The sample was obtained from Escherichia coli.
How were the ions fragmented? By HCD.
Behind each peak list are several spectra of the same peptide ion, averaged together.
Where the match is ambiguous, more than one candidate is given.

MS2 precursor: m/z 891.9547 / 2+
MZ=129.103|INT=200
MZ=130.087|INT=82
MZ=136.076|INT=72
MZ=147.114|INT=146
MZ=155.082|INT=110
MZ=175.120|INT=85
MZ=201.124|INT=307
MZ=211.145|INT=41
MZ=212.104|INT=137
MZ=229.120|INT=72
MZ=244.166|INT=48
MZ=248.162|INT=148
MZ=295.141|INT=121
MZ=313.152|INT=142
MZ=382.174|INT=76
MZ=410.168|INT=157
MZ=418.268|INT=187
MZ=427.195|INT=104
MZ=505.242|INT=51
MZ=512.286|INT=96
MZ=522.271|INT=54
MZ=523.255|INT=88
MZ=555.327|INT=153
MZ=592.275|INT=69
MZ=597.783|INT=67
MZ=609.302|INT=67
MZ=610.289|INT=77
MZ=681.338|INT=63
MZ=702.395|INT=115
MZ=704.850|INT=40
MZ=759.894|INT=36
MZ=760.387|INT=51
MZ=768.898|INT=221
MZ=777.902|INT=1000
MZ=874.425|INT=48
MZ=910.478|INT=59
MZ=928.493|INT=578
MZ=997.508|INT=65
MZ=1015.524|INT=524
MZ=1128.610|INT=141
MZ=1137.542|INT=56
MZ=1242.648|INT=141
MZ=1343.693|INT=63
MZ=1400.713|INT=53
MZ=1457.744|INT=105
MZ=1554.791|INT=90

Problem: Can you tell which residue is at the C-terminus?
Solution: Lysine (K)

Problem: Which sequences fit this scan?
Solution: DLPGGTNLSPEFHGLTK
ID confidence: 99%

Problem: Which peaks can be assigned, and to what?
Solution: 147.114 is y_1, 248.162 is y_2, 418.268 is y_4, 555.327 is y_5, 702.395 is y_6, 928.493 is y_8, 1015.524 is y_9, 1128.610 is y_10, 1242.648 is y_11, 1343.693 is y_12, 1400.713 is y_13, 1457.744 is y_14, 1554.791 is y_15, 777.902 is y_15^2, 229.120 is b_2, 129.103 is y_1-18, 130.087 is y_1-17, 910.478 is y_8-18, 997.508 is y_9-18, 768.898 is y_15-18^2, 523.255 is b_6-18, 201.124 is a_2, 155.082 is int PG, 211.145 is int LP, 212.104 is int PGG, 313.152 is int PGGT, 427.195 is int PGGTN, 681.338 is int PEFHGL